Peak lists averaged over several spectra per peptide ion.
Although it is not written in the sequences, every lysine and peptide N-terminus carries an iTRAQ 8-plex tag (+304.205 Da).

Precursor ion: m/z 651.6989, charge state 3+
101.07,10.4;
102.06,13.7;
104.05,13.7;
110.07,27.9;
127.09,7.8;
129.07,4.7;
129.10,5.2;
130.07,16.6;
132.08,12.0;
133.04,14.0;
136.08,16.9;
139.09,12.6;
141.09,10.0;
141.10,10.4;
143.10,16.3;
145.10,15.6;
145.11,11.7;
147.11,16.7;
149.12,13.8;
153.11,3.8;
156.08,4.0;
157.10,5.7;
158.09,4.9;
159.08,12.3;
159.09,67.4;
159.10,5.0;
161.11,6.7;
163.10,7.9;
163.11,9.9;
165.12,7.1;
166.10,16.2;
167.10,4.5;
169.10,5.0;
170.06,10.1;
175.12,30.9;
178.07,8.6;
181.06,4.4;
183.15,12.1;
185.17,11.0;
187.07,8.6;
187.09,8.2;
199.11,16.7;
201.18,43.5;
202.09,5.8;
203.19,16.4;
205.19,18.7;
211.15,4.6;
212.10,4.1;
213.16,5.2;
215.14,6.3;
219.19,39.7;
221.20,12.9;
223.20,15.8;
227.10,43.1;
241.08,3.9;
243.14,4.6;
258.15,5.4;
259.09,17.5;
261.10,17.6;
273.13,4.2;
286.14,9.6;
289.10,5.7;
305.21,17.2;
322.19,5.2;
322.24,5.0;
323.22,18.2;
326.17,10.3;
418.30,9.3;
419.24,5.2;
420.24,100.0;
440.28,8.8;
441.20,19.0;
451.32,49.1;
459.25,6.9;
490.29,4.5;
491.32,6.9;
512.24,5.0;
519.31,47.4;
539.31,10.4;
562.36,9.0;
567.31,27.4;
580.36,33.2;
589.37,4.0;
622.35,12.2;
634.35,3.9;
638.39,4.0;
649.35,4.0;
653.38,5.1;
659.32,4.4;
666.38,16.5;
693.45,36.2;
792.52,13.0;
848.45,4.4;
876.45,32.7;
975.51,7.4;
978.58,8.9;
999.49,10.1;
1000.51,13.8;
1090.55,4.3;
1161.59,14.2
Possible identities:
1) DVMPEVN(deam)AVLEK (prob. 0.99)
Bonds covered: 9 of 11 | From protein: Glucose-6-phosphate isomerase (pgi, P0A6T1)
Labelled peaks:
102.06 E immonium
104.05 M immonium
286.14 int VN(deam)A
305.21 whole tag
326.17 int PEV
420.24 b(1)
441.20 int PEVN(deam)
451.32 y(1)
491.32 a(2)
512.24 int PEVN(deam)A
519.31 b(2)
562.36 y(2)-H2O
580.36 y(2)
622.35 a(3)
693.45 y(3)
792.52 y(4)
848.45 a(5)
876.45 b(5)
975.51 b(6)
978.58 y(6)
1090.55 b(7)
1161.59 b(8)

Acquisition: The sample was prepared from Escherichia coli. The peptide ions were fragmented by HCD.